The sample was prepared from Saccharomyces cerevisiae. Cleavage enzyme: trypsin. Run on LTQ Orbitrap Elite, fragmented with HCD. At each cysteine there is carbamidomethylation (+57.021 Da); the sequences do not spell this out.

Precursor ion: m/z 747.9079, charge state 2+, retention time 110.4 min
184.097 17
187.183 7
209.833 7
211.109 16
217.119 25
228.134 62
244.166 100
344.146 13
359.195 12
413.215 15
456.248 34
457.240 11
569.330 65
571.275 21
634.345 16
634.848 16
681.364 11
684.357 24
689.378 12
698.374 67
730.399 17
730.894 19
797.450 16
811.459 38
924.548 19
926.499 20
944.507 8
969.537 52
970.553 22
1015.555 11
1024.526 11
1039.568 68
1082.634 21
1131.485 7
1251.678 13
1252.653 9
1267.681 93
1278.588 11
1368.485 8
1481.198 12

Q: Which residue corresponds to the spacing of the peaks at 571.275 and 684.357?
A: The gap comes to 113.082. The residue that fits is leucine or isoleucine (L/I), residue mass 113.084.

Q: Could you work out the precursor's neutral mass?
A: 1493.801 Da, the result of (m/z minus 1.00728) times 2.

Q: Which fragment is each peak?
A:
y2 244.166
y3 359.195
y5 569.330
y6 698.374
y7 811.459
y8 924.548
y9 1039.568
y10 1267.681
y10++ 634.345
b2 228.134
b3 456.248
b4 571.275
b5 684.357
b6 797.450
b7 926.499
y11-H2O++ 689.378
b2-NH3 211.109
int K(succ)D 344.146
y10++ isotope 634.848

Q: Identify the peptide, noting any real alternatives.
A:
#1 VQK(succ)DLIEPLDPK	near certain

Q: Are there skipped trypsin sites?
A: None were missed.

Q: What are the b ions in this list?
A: b2, b3, b4, b5, b6 and b7.

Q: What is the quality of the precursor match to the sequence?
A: Since the calculated m/z is 747.9061, the error works out to +2.4 ppm.